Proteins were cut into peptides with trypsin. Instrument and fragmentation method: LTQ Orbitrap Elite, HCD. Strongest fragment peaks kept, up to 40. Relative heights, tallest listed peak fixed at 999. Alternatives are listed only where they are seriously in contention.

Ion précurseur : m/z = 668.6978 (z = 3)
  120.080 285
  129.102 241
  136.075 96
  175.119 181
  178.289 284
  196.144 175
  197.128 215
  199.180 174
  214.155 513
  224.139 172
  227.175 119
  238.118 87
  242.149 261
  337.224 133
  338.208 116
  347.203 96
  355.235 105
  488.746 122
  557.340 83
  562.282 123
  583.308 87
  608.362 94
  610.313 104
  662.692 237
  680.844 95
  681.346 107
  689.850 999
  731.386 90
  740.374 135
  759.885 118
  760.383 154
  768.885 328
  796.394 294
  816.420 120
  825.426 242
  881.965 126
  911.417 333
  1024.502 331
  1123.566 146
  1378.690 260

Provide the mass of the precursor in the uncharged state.
2003.072 Da; that is (m/z − 1.00728) times 3.

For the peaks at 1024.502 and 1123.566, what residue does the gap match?
The separation is 99.064, consistent with valine (V) at residue mass 99.068.

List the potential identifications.
QIIIGTPGTVLDWC(+57.02)FKR - 99%

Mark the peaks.
175.12 = y1, 610.31 = y4, 796.39 = y5, 911.42 = y6, 1024.50 = y7, 1123.57 = y8, 1378.69 = y11, 689.85 = y11++, 740.37 = y12++, 768.89 = y13++, 825.43 = y14++, 881.97 = y15++, 242.15 = b2, 355.24 = b3, 680.84 = y11-H2O++, 759.89 = y13-H2O++, 816.42 = y14-H2O++, 224.14 = b2-H2O, 337.22 = b3-H2O, 338.21 = b3-NH3, 214.16 = a2, 662.69 = p-H2O+++, 199.18 = int(II-CO), 227.18 = int(II), 583.31 = int(PGTVLD), 120.08 = imm F, 681.35 = y11-H2O++ isotope, 760.38 = y13-H2O++ isotope

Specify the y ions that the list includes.
y1, y4, y5, y6, y7, y8, y11, y12, y13, y14 and y15.

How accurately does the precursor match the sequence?
Theory gives m/z 668.6960; the error is then +2.7 ppm.